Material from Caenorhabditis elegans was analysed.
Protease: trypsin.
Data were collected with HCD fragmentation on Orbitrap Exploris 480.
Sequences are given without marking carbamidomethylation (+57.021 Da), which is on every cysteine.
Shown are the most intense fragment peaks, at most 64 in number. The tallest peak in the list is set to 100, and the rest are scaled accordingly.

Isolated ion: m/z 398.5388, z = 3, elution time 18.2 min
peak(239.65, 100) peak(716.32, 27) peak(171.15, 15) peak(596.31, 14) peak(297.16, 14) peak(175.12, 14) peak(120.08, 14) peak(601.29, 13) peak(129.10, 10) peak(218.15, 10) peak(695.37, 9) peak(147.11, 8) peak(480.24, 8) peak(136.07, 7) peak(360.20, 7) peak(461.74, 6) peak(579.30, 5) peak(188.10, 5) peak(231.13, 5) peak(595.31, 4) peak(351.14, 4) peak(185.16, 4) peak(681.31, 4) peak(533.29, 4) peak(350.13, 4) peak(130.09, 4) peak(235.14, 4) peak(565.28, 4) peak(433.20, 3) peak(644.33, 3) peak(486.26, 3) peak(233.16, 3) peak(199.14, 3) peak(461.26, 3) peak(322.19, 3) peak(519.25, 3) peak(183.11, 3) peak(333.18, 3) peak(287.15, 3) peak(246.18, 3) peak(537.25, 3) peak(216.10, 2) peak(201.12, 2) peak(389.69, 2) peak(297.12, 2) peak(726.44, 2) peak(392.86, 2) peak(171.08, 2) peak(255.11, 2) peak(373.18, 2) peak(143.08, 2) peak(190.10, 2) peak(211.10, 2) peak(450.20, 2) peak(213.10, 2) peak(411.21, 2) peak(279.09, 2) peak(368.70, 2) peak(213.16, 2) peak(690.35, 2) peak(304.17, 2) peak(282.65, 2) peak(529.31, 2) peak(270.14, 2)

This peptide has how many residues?
9 residues long.

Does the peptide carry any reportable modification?
The answer is no.

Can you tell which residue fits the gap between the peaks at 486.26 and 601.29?
The interval measures 115.03 and matches aspartate (D), residue mass 115.03.

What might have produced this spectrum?
DRTLDDFRR
Confidence: almost certain
Close rivals: none found

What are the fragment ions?
y3++	239.65
b6+	716.32
y4++	297.16
y1+	175.12
F immonium	120.08
b5+	601.29
y8+++	360.20
y7++	461.74
y3-NH3++	231.13
b4+	486.26
y3-NH3+	461.26
p-NH3+++	392.86
b2-NH3+	255.11
b3+	373.18
y6++	411.21